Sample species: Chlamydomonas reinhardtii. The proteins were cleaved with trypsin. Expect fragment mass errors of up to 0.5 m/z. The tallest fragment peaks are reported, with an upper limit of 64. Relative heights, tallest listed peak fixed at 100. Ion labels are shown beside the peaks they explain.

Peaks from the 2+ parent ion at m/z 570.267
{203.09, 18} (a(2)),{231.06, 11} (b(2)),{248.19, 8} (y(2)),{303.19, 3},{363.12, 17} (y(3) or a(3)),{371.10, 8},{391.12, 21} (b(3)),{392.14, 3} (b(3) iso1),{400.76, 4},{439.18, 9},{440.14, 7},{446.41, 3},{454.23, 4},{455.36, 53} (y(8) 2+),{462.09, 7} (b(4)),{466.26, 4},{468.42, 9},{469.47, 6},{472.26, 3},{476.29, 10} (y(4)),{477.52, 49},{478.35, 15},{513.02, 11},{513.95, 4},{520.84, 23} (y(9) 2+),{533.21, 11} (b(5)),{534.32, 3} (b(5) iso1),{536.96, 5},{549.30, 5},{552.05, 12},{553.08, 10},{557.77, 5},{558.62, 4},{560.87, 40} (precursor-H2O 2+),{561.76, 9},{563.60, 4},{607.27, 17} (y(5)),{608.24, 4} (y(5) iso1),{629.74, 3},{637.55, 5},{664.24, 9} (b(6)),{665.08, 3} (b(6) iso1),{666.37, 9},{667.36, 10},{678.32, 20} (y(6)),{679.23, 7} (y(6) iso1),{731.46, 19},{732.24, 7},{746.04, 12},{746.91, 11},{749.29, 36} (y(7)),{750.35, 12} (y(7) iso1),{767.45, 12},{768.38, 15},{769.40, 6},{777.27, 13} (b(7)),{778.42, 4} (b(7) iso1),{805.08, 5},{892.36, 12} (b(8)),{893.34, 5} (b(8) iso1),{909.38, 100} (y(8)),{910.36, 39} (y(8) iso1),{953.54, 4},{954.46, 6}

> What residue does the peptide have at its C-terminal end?
The residue is lysine (K).

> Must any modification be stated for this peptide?
Yes. Present: carbamidomethylation on C3.

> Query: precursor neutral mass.
Take the m/z, subtract 1.00728, multiply what remains by 2, and you get 1138.519 Da.

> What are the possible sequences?
VMC[Carbamidomethyl]AAMLDTK
ID confidence: 0.99
Alternative assignments: n/a

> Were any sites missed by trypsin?
Count: 0.